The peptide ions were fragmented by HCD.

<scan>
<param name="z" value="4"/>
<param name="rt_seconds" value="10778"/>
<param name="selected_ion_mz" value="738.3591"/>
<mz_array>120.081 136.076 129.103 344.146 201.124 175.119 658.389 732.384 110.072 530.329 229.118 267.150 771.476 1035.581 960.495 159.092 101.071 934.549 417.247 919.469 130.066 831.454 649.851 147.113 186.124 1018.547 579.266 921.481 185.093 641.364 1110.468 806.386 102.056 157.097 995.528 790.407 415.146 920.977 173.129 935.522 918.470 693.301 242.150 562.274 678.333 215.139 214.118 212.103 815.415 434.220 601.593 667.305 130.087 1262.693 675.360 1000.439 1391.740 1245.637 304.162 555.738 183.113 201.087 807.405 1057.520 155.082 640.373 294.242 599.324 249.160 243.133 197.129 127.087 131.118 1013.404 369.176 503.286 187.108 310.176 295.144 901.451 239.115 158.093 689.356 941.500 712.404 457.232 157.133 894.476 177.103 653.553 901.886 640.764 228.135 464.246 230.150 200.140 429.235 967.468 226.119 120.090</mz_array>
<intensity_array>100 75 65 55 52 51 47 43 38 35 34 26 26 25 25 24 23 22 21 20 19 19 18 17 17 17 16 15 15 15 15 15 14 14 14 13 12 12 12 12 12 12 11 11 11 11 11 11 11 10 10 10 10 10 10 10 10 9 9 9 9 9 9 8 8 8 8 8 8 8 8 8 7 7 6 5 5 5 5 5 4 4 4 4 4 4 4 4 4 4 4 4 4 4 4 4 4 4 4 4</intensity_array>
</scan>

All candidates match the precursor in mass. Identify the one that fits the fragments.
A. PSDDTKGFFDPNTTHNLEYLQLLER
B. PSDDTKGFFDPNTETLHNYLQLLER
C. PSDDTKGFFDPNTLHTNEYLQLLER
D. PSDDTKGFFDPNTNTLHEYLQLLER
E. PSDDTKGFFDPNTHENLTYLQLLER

Option E, PSDDTKGFFDPNTHENLTYLQLLER. Matching b and y ions: 12 for A, 12 for B, 12 for C, 12 for D and 17 for E.

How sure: 99%
Fragment annotation: 101.071 is Q immonium; 102.056 is E immonium; 110.072 is H immonium; 120.081 is F immonium; 136.076 is Y immonium; 157.097 is a2; 158.093 is y1-NH3; 175.119 is y1; 185.093 is b2; 304.162 is y2; 415.146 is b4; 417.247 is y3; 530.329 is y4; 555.738 is b10 2+; 601.593 is b16 3+; 640.373 is y5-H2O; 641.364 is y5-NH3; 658.389 is y5; 693.301 is internal PNTHEN; 771.476 is y6; 901.886 is b16 2+; 920.977 is y15 2+; 921.481 is y15 2+ M+1; 934.549 is y7; 1000.439 is b18-NH3 2+; 1018.547 is y8-NH3; 1035.581 is y8; 1110.468 is b10; 1262.693 is y10; 1391.740 is y11